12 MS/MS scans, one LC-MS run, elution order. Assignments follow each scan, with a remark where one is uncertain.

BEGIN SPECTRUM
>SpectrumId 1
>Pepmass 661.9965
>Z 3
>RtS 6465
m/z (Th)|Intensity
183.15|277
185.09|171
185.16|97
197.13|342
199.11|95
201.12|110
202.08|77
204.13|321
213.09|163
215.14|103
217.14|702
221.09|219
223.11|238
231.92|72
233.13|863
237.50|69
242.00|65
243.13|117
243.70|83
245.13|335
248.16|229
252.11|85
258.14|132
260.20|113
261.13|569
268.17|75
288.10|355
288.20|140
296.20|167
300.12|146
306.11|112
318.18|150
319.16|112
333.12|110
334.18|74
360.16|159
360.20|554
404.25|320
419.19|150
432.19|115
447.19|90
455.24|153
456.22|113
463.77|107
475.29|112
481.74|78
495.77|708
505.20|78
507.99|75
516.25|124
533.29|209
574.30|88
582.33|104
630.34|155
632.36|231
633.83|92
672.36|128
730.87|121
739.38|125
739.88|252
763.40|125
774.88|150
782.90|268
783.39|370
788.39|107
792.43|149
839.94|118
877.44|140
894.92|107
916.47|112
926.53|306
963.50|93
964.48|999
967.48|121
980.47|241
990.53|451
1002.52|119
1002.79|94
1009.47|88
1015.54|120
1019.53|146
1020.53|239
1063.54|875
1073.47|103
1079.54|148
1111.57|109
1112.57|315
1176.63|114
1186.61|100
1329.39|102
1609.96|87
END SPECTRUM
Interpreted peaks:
y(2): 204.13
y(3): 319.16
y(4): 456.22
y(9): 963.50
y(10): 1020.53
y(12)²⁺: 633.83
y(14)²⁺: 739.88
y(15)²⁺: 783.39
y(16)²⁺: 839.94
b(3): 306.11
b(4): 419.19
y(10)-H2O: 1002.52
y(14)-H2O²⁺: 730.87
y(15)-NH3²⁺: 774.88
b(3)-H2O: 288.10
Top candidate: SSMISPDFVGHTVAVHN(+0.98)GK, 80%; alternatively SSMISPDFVGHTVAVHNGK as its M+1 isotope, 5%
The 1 Da shift has two readings: isotope or deamidation.
Protein: Small ribosomal subunit protein uS19 (rpsS, Q8KAH6)

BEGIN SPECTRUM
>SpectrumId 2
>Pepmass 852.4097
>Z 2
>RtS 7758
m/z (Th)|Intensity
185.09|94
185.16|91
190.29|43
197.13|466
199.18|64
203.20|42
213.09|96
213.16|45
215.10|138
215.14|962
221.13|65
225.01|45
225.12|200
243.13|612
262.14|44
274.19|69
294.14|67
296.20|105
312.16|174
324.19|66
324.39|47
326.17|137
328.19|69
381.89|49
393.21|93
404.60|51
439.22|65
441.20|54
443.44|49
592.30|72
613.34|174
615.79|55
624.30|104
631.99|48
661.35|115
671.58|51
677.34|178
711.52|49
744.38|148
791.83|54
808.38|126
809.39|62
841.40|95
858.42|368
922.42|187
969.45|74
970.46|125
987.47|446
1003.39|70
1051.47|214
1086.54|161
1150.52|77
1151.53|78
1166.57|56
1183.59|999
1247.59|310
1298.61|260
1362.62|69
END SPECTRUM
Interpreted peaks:
y(2): 274.19
y(6): 677.34
y(7): 808.38
y(8): 922.42
y(9): 1051.47
y(11): 1247.59
y(11)²⁺: 624.30
y(12): 1362.62
b(2): 243.13
y(6)-CH4SO: 613.34
y(7)-CH4SO: 744.38
y(8)-CH4SO: 858.42
y(9)-CH4SO: 987.47
y(10)-CH4SO: 1086.54
y(11)-CH4SO: 1183.59
y(11)-CH4SO²⁺: 592.30
y(11)-NH3²⁺: 615.79
y(12)-CH4SO: 1298.61
b(2)-H2O: 225.12
b(3)-H2O: 324.19
b(4)-H2O: 439.22
a(2): 215.14
int. VDP: 312.16
int. PVE: 326.17
int. LVD: 328.19
int. DPVE: 441.20
Top candidate: ELVDPVENMGAQM(+15.99)VR, 85%; alternatively ELVDPVENM(+15.99)GAQMVR, 10%
Positional isomers that this scan does not fully resolve.
Formula: C70H118N20O25S2
Mass error: +1.8 ppm
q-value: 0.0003
Protein: Chaperonin GroEL (groEL, Q8KF02)

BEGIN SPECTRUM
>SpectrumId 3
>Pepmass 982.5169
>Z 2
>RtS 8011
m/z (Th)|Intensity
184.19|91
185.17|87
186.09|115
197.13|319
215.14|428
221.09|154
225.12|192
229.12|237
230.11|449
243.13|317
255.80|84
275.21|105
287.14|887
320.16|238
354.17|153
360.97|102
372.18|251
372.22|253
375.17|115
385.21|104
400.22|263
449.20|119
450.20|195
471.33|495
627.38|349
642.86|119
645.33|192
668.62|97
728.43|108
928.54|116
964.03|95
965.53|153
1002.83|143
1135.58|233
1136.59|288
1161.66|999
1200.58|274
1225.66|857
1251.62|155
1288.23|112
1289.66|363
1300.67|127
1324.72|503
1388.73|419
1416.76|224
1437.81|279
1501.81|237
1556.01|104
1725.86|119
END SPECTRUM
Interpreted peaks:
y(2): 275.21
y(4): 471.33
y(9): 928.54
b(2): 221.09
b(3): 320.16
b(4): 449.20
Top candidate: YGVEVVQEMATGIDPVKK as its M+1 isotope, 75%

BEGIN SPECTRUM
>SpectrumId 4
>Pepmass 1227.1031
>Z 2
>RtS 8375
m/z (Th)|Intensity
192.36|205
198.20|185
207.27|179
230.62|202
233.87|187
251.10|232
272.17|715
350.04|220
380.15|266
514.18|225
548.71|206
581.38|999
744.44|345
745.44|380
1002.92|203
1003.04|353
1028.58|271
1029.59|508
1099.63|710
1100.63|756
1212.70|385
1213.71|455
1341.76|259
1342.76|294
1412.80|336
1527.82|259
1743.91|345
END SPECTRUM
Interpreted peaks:
y(2): 272.17
y(5): 581.38
y(6): 744.44
y(9): 1028.58
y(10): 1099.63
y(11): 1212.70
y(12): 1341.76
y(13): 1412.80
y(14): 1527.82
y(16): 1743.91
int. SY: 251.10
int. SYE: 380.15
y(6) 13C: 745.44
y(10) 13C: 1100.63
y(11) 13C: 1213.71
y(12) 13C: 1342.76
Top candidate: SLSYEETDDAQ(+0.98)IAGNIYPVIPR as its M+1 isotope, 90%
Formula: C108H166N26O39
Protein: Multidrug resistance protein A (emrA, Q8KG63)

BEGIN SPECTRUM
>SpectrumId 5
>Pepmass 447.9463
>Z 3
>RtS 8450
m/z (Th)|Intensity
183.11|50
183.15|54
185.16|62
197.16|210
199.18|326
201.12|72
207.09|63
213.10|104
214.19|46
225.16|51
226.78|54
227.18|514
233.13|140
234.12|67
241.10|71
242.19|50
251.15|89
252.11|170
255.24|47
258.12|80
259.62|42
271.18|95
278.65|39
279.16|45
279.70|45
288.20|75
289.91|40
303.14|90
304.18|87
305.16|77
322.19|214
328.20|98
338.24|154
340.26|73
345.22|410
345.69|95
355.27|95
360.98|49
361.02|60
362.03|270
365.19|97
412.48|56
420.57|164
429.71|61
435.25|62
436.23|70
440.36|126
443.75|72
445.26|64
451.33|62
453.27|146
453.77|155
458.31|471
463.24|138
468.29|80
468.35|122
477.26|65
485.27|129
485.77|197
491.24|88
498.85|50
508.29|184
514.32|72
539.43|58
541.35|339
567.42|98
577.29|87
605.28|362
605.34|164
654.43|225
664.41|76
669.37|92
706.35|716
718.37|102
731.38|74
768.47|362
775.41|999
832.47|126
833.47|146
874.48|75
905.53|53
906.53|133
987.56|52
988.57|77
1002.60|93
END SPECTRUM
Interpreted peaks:
y(2): 322.19
y(4): 508.29
y(7): 775.41
y(8): 874.48
y(9): 987.56
b(2): 242.19
b(3): 355.27
b(4): 468.35
b(5): 567.42
y(2)-H2O: 304.18
y(2)-NH3: 305.16
y(9)-NH3²⁺: 485.77
b(2)-NH3: 225.16
b(3)-NH3: 338.24
b(4)-NH3: 451.33
a(2): 214.19
a(4): 440.36
a(5): 539.43
int. ILL: 340.26
Top candidate: KILLVPT(-18.01)SSVFR, 55%; alternatively KILLVPTS(-18.01)SVFR, 30%
Positional isomers that this scan does not fully resolve.
Protein: Multidrug resistance protein MdtA-like C-terminal permuted SH3 domain-containing protein (CT2048, Q8KAV3)

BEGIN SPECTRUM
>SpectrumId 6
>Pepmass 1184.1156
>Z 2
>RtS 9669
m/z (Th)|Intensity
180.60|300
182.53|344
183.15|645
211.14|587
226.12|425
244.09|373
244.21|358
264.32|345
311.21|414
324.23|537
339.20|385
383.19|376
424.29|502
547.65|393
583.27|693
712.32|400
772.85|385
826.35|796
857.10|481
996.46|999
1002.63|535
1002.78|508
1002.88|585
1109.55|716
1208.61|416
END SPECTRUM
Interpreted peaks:
y(5): 583.27
y(6): 712.32
y(7): 826.35
y(9): 996.46
y(10): 1109.55
y(11): 1208.61
b(3): 226.12
b(4): 339.20
a(4): 311.21
int. PLI: 324.23
Top candidate: GAPLIGASAGYTVVLGINEYTGDK as its M+1 isotope, 90%
Formula: C106H168N26O35
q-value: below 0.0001
Protein: Methylthioribose-1-phosphate isomerase (mtnA, Q8KBH1)

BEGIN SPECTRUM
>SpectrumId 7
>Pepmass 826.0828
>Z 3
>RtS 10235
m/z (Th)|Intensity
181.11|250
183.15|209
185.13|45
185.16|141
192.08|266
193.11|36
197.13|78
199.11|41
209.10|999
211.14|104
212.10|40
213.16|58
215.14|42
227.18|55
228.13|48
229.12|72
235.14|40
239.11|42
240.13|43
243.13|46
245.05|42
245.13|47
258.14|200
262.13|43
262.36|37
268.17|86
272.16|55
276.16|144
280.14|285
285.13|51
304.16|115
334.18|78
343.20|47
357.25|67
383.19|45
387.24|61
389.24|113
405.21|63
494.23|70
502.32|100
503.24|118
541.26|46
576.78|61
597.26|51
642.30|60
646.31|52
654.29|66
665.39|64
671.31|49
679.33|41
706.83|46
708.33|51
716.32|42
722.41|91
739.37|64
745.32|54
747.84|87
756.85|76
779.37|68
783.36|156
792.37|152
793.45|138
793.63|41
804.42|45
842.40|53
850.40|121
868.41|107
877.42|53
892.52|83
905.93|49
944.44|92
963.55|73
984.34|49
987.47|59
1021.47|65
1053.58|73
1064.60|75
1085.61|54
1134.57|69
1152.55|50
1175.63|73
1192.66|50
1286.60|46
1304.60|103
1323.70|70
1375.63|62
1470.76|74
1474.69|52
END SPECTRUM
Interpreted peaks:
y(2): 276.16
y(3): 389.24
y(4): 502.32
y(5): 665.39
y(6): 722.41
y(7): 793.45
y(8): 892.52
y(9): 963.55
y(10): 1064.60
y(11): 1192.66
y(12): 1323.70
y(13): 1470.76
y(14)²⁺: 804.42
b(2): 209.10
b(3): 280.14
b(6): 597.26
b(7): 654.29
b(9): 868.41
b(10)²⁺: 503.24
b(11): 1152.55
b(11)²⁺: 576.78
b(12)²⁺: 642.30
b(14)²⁺: 756.85
b(15)²⁺: 792.37
b(17)²⁺: 877.42
b(18)²⁺: 905.93
b(19)²⁺: 987.47
y(2)-H2O: 258.14
y(11)-NH3: 1175.63
b(3)-H2O: 262.13
b(9)-H2O: 850.40
b(10)-H2O²⁺: 494.23
b(14)-H2O²⁺: 747.84
b(15)-H2O²⁺: 783.36
a(2): 181.11
int. IT-H2O: 197.13
int. IT: 215.14
int. LI: 227.18
int. VAG: 228.13
int. TH: 239.11
int. IE: 243.13
int. GIT: 272.16
int. HF: 285.13
int. GYL: 334.18
int. TAVA: 343.20
int. AGYL: 405.21
Top candidate: AHASTEGITHFMQTAVAGYLIEK as its M+1 isotope, 99%
Formula: C110H171N29O34S
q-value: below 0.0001
Protein: Phosphoglycerate kinase (pgk, Q8KAE1)

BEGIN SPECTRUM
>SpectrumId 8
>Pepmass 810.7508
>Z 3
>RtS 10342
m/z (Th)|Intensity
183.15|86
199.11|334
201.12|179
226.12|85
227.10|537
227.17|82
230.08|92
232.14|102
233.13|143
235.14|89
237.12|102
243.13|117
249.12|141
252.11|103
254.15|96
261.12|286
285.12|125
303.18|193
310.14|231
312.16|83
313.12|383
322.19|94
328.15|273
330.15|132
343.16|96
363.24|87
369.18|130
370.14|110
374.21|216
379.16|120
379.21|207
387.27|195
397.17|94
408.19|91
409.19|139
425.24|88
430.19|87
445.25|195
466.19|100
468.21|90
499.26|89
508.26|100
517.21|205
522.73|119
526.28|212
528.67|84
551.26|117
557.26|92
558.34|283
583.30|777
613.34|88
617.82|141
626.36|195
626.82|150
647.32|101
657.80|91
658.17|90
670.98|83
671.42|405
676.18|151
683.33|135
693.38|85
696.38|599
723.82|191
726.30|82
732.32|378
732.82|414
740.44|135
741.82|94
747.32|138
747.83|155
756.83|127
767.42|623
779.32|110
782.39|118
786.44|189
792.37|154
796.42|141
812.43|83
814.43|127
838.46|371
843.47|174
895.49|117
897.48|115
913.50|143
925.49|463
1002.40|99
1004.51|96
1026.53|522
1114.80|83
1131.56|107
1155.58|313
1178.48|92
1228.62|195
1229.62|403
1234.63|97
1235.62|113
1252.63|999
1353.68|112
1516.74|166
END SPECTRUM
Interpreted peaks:
y(2): 322.19
y(3): 379.21
y(4): 526.28
y(5): 583.30
y(6): 696.38
y(7): 767.42
y(8): 838.46
y(9): 925.49
y(10): 1026.53
y(11): 1155.58
y(12): 1252.63
y(12)²⁺: 626.82
y(13): 1353.68
y(14): 1516.74
b(2): 201.12
b(8): 814.43
b(9): 913.50
y(4)-H2O: 508.26
y(12)-NH3: 1235.62
y(12)-H2O²⁺: 617.82
b(7)-H2O: 683.33
b(8)-H2O: 796.42
b(9)-H2O: 895.49
int. TPE-H2O: 310.14
int. TPE: 328.15
int. LND: 343.16
int. SLND: 430.19
int. PETSAA: 557.26
Top candidate: LSLNDASLVYTPETSAALGFGFR as its M+1 isotope, 99%
Formula: C110H169N27O35
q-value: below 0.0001
Protein: Elongation factor 4 (lepA, Q8KCH0)

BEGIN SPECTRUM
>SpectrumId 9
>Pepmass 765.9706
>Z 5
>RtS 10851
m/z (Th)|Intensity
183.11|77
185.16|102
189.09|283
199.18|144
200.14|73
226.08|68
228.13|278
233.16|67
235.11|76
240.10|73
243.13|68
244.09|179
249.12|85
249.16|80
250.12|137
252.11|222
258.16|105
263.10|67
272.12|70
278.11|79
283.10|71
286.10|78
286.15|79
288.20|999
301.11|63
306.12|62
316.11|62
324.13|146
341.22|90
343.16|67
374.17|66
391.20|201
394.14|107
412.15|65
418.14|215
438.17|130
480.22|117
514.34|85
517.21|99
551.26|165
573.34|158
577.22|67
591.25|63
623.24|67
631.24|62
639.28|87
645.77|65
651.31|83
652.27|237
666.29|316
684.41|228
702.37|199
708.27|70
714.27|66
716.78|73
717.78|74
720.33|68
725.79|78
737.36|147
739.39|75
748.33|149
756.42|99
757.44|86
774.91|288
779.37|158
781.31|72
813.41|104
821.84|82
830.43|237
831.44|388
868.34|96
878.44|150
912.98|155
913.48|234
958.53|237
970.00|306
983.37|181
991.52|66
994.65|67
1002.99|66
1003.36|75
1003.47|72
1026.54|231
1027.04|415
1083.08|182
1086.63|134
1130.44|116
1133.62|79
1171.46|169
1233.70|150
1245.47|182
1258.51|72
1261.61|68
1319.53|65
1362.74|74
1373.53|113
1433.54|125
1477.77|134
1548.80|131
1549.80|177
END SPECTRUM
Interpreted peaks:
y(2): 288.20
y(5): 573.34
y(6): 702.37
y(7): 830.43
y(8): 958.53
y(9): 1086.63
y(10): 1233.70
y(11): 1362.74
y(12): 1477.77
y(12)²⁺: 739.39
y(13): 1548.80
y(13)²⁺: 774.91
y(14)²⁺: 831.44
y(15)²⁺: 912.98
y(16)²⁺: 970.00
y(17)²⁺: 1026.54
y(18)²⁺: 1083.08
b(2): 189.09
b(7): 714.27
b(12): 1171.46
b(14): 1433.54
b(15)²⁺: 781.31
y(7)-NH3: 813.41
b(3)-H2O: 286.10
b(12)-H2O²⁺: 577.22
b(14)-H2O²⁺: 708.27
b(16)-H2O²⁺: 821.84
int. LGG: 228.13
int. ADE: 316.11
int. QVI: 341.22
int. DQV: 343.16
int. INY: 391.20
y(15)²⁺ 13C: 913.48
y(17)²⁺ 13C: 1027.04
y(13) 13C: 1549.80
Top candidate: STDGDTHLGGDDFDQVIINYLADEFKKQEGIDLR as its M+1 isotope, 99%
Formula: C166H254N44O60
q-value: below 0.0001
Protein: Chaperone protein DnaK (dnaK, Q8KEP3)

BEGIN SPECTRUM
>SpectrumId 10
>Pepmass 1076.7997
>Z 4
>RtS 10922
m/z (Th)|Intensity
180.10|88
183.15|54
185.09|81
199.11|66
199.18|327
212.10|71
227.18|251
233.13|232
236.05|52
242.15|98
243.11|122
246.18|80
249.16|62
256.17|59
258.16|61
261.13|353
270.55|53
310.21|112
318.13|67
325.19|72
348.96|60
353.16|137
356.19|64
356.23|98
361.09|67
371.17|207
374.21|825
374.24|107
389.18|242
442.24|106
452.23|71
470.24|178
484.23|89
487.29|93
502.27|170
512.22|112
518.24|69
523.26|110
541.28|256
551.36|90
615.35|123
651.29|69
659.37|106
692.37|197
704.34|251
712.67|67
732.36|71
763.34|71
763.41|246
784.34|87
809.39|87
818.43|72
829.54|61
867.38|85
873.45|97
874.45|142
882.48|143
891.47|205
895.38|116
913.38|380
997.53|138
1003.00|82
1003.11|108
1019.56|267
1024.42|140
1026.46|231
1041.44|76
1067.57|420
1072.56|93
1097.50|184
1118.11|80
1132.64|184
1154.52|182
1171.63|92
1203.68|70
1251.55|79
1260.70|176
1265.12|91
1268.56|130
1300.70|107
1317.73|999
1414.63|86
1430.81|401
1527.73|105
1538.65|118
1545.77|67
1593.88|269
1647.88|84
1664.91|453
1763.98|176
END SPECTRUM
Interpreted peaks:
y(2): 246.18
y(3): 374.24
y(6): 692.37
y(7): 763.41
y(8): 891.47
y(9): 1019.56
y(10): 1132.64
y(11): 1203.68
y(12): 1260.70
y(13): 1317.73
y(13)²⁺: 659.37
y(14): 1430.81
y(15): 1593.88
y(16): 1664.91
y(17): 1763.98
y(17)²⁺: 882.48
y(20)²⁺: 1067.57
y(21)²⁺: 1118.11
b(2): 227.18
b(3): 374.21
b(4): 487.29
b(5): 615.35
b(14): 1527.73
y(3)-H2O: 356.23
y(8)-NH3: 874.45
y(13)-NH3: 1300.70
y(16)-NH3: 1647.88
b(3)-CH4SO: 310.21
b(5)-CH4SO: 551.36
a(2): 199.18
int. PS: 185.09
int. TP: 199.11
int. PN: 212.10
int. LM(+15.99)-CO: 233.13
int. IQ: 242.15
int. NQ: 243.11
int. LM(+15.99): 261.13
int. PSW-H2O: 353.16
int. IAGN: 356.19
int. PSW: 371.17
int. M(+15.99)IQ: 389.18
int. PSWV: 470.24
int. LM(+15.99)IQ: 502.27
int. PNYH: 512.22
int. PSWVA: 541.28
int. PSWVAY: 704.34
Top candidate: ILM(+15.99)IQPNYHSGGAEIAGNWTPSWVAYIGGALKQAGFNQVK as its M+1 isotope, 95%
Formula: C197H296N52O55S
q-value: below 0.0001
Protein: Magnesium-protoporphyrin IX monomethyl ester oxidative cyclase, 66 kDa subunit (bchE, H2VFK1)

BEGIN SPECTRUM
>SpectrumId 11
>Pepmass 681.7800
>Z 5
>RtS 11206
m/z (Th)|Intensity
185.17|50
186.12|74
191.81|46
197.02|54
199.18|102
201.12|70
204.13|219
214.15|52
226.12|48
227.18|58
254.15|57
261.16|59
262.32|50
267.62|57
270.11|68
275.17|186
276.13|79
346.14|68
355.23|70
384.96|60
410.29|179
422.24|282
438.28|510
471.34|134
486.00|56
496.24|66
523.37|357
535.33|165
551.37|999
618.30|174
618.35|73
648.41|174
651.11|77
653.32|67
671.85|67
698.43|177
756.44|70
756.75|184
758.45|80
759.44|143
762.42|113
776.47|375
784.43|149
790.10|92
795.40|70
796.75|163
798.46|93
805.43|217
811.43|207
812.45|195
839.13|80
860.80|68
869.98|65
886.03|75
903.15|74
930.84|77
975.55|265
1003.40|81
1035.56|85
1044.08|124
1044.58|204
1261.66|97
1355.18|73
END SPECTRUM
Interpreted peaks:
y(2): 204.13
y(3): 275.17
y(4): 422.24
y(5): 535.33
y(6): 648.41
y(7): 776.47
b(4): 438.28
b(5): 551.37
b(6): 698.43
b(14)²⁺: 812.45
b(17)²⁺: 975.55
b(18)²⁺: 1044.08
b(20)³⁺: 762.42
b(21)³⁺: 811.43
y(2)-H2O: 186.12
y(7)-NH3: 759.44
b(18)-NH3²⁺: 1035.56
a(4): 410.29
a(5): 523.37
int. LI-CO: 199.18
int. LI: 227.18
int. IF: 261.16
int. FQ: 276.13
int. PTM(+15.99): 346.14
int. QII: 355.23
b(18)²⁺ 13C: 1044.58
Top candidate: RAPLIFQDLDRLNAIVNHPTM(+15.99)PVQIIFAGK as its M+1 isotope, 90%
Formula: C155H251N43O41S
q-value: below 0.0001
Protein: Glycogen phosphorylase family protein (CT1596, Q8KC30)

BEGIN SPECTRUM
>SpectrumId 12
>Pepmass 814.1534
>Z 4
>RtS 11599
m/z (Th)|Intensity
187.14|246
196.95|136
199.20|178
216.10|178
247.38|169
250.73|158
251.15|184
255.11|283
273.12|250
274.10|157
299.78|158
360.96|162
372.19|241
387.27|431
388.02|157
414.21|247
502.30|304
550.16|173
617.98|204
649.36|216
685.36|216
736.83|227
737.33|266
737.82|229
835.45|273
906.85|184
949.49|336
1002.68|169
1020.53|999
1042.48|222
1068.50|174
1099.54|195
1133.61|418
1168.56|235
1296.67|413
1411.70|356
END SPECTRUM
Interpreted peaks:
y(3): 387.27
y(4): 502.30
y(5): 649.36
y(6): 835.45
y(7): 949.49
y(8): 1020.53
y(9): 1133.61
y(10): 1296.67
y(11): 1411.70
y(16)²⁺: 1042.48
b(4): 372.19
int. NT: 216.10
int. LH: 251.15
int. GNT-H2O: 255.11
int. GNT: 273.12
int. YLH: 414.21
Top candidate: VGNTIASYLHLYWGEHDYLANWFDVLR as its M+1 isotope, 90%
Formula: C154H214N38O41
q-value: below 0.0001
Protein: Cobyrinate a,c-diamide synthase (cbiA-1, Q8KDW5)

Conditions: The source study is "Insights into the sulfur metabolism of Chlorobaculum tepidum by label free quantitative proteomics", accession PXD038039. Biological source: Chlorobaculum tepidum TLS. Sample details: material: whole cell lysate; time: 40 hours post incubation. Proteolytic enzyme: trypsin. Fragmentation technique: HCD.